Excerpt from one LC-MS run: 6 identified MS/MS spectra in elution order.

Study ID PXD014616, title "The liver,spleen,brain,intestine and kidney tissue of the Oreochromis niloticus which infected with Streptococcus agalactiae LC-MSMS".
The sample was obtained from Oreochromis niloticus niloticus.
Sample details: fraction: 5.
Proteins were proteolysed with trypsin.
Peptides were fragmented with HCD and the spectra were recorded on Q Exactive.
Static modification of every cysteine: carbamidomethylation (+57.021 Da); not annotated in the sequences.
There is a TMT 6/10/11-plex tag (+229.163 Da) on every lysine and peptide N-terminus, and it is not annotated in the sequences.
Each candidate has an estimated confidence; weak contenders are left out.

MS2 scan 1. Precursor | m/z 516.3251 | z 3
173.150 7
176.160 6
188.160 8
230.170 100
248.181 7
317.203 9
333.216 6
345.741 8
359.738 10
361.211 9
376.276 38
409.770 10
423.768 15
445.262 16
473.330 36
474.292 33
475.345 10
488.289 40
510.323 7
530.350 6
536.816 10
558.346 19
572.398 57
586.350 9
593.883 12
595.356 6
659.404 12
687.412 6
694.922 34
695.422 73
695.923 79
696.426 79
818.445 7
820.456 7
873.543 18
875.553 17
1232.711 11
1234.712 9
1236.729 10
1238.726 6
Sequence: MKQEPVK [firm]
Chemical formula: C61[13C]12H126N13[15N]3O17S
Mass error: +0.9 ppm
Explained intensity: 38%
Cleavages seen: 6 of 6
Neutral mass: 1545.953 Da
Order not fixed by the main ion series: none
Peaks accounted for:
230.170  cleaved tag
333.216  a1
359.738  b2++
361.211  b1
376.276  y1
423.768  b3++
475.345  y2
488.289  b4++
510.323  prec-H2O+++
536.816  b5++
572.398  y3
586.350  b6++
593.883  y6++

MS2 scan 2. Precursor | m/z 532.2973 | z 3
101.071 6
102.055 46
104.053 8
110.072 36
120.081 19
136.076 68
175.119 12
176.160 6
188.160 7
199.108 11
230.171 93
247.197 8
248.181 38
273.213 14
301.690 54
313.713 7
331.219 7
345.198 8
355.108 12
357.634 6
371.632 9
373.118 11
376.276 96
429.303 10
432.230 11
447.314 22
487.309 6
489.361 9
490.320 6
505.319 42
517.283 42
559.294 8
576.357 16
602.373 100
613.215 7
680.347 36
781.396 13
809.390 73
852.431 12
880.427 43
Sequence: TGEYEALPEK [firm]
Chemical formula: C66[13C]8H117N13[15N]2O23
Mass error: +2.8 ppm
Explained intensity: 71%
Cleavages seen: 8 of 9
Taxon: Oreochromis niloticus
Neutral mass: 1593.870 Da
Order not fixed by the main ion series: G2-E3
Peaks accounted for:
102.055  immonium E
136.076  immonium Y
230.171  cleaved tag
301.690  y3++
331.219  b1
376.276  y1
487.309  y2-H2O
505.319  y2
517.283  b3
602.373  y3
680.347  b4
781.396  a5
809.390  b5
852.431  a6
880.427  b6

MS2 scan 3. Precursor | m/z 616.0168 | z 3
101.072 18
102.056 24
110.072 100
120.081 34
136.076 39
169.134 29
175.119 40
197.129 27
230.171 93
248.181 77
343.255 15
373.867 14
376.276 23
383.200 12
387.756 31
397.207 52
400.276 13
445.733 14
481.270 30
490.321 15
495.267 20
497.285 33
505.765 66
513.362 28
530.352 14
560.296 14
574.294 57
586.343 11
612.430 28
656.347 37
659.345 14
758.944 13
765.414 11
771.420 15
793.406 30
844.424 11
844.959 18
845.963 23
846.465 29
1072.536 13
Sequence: IENEELDEIKR [good]
Chemical formula: C74[13C]8H138N18[15N]2O27
Mass error: +2.0 ppm
Explained intensity: 20%
Cleavages seen: 5 of 10
Taxon: Oreochromis niloticus
Neutral mass: 1845.029 Da
Order not fixed by the main ion series: E2-N3, L6-D7, E8-K10
Peaks accounted for:
102.056  immonium E
175.119  y1
230.171  cleaved tag
343.255  b1
387.756  y4++
586.343  b3
844.424  b5
1072.536  b7

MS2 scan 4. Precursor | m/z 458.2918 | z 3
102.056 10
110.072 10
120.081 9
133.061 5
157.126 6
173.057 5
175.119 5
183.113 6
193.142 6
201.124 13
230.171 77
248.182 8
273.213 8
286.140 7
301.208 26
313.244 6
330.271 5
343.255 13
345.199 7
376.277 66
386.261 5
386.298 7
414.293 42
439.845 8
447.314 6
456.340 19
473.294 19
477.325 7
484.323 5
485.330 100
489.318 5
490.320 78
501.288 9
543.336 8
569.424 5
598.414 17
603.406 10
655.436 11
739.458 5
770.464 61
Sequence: ALALGDLNK [firm]
Chemical formula: C56[13C]8H111N13[15N]2O17
Mass error: +3.2 ppm
Explained intensity: 74%
Cleavages seen: 8 of 8
Taxon: Oreochromis niloticus
Neutral mass: 1371.854 Da
Order not fixed by the main ion series: none
Peaks accounted for:
173.057  internal GD
230.171  cleaved tag
273.213  a1
286.140  internal LGD
301.208  b1
376.277  y1
386.298  a2
414.293  b2
473.294  y2-NH3
485.330  b3
490.320  y2
598.414  b4
603.406  y3
655.436  b5
770.464  b6

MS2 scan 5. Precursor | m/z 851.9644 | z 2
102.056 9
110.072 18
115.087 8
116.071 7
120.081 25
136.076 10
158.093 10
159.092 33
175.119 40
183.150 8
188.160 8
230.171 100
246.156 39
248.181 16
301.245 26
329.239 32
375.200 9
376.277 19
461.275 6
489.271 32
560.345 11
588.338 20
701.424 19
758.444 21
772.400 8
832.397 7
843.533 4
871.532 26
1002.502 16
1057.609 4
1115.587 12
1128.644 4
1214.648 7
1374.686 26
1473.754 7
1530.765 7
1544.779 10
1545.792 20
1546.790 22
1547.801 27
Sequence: VCVLGLWAAEEAR [firm]
Chemical formula: C73[13C]4H124N19[15N]O21S
Mass error: +4.0 ppm
Explained intensity: 70%
Cleavages seen: 11 of 12
Taxon: Oreochromis niloticus
Neutral mass: 1701.914 Da
Order not fixed by the main ion series: A9-E10
Peaks accounted for:
102.056  immonium E
158.093  y1-NH3
159.092  immonium W
175.119  y1
230.171  cleaved tag
246.156  y2
301.245  a1
329.239  b1
375.200  y3
461.275  a2
489.271  b2
560.345  a3
588.338  b3
701.424  b4
758.444  b5
832.397  y7
843.533  a6
871.532  b6
1002.502  y9
1057.609  b7
1115.587  y10
1128.644  b8
1214.648  y11
1374.686  y12

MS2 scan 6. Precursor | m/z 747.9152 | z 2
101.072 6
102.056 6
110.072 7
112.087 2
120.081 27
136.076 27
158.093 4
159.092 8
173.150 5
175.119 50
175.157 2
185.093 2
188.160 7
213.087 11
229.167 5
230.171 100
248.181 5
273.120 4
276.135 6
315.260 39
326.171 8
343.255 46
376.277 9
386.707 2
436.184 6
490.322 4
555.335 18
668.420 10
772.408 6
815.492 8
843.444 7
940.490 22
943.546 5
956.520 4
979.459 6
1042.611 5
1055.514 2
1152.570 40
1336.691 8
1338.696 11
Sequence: LPDIFQVYDR [firm]
Chemical formula: C67[13C]4H108N15[15N]O19
Mass error: +5.2 ppm
Explained intensity: 81%
Cleavages seen: 8 of 9
Taxon: Oreochromis niloticus
Neutral mass: 1493.816 Da
Order not fixed by the main ion series: Y8-D9
Peaks accounted for:
101.072  immonium Q
112.087  immonium R-NH3
120.081  immonium F
136.076  immonium Y
158.093  y1-NH3
175.119  y1
185.093  internal PD-CO
213.087  internal PD
230.171  cleaved tag
273.120  y2-NH3
276.135  internal FQ
315.260  a1
326.171  internal PDI
343.255  b1
436.184  y3-NH3
555.335  b3
668.420  b4
815.492  b5
940.490  y7
943.546  b6
1042.611  b7
1055.514  y8
1152.570  y9